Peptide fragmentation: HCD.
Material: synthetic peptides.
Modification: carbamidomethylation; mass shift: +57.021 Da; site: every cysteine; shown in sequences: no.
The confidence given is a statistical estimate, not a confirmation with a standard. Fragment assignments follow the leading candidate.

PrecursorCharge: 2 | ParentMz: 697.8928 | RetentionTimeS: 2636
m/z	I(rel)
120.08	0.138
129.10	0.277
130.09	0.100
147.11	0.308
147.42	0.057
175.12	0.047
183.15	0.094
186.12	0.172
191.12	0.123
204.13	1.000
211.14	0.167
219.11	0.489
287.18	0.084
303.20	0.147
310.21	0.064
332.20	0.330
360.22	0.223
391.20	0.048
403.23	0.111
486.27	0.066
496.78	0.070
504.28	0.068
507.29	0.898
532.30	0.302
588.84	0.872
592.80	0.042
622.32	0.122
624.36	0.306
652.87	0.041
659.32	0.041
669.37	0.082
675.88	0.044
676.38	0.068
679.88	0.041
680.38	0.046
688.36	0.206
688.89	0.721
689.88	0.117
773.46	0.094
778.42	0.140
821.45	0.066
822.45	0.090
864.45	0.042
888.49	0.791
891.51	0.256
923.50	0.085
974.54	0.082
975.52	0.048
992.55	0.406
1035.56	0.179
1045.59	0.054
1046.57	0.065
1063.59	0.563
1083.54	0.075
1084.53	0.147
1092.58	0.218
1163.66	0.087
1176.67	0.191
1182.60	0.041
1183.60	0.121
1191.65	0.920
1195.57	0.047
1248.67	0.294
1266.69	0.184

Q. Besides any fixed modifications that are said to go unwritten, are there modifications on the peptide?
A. No modification to report.

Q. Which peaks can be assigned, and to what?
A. y1 +K at 147.11, y2 +G at 204.13, y3 +V at 303.20, y4 +G at 360.22, y5 +F at 507.29, y6 +D at 622.32, y7 +R at 778.42, y8 +L at 891.51, y9 +T at 992.55, y9^2 at 496.78, y10 +A at 1063.59, y10^2 at 532.30, y11 +I at 1176.67, y11^2 at 588.84, y12^2 +A at 624.36, b2 +FA at 219.11, b3 +I at 332.20, b4 +A at 403.23, b5 +T at 504.28, b7 +LR at 773.46, b8 +D at 888.49, b9 +F at 1035.56, b10 +G at 1092.58, b11 +V at 1191.65, b12 +G at 1248.67, y1-H2O at 129.10, y1-NH3 at 130.09, y2-H2O at 186.12, y9-H2O at 974.54, y9-NH3 at 975.52, y10-H2O at 1045.59, y10-NH3 at 1046.57, b5-H2O at 486.27, a2 at 191.12, a11 at 1163.66, prec-H2O^2 at 688.89, immonium F at 120.08

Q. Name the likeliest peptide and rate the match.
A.
1) FAIATLRDFGVGK (99%)

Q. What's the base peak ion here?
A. The peak at m/z 204.13 is assigned to y2, which represents the last 2 residues (GK), charge 1+.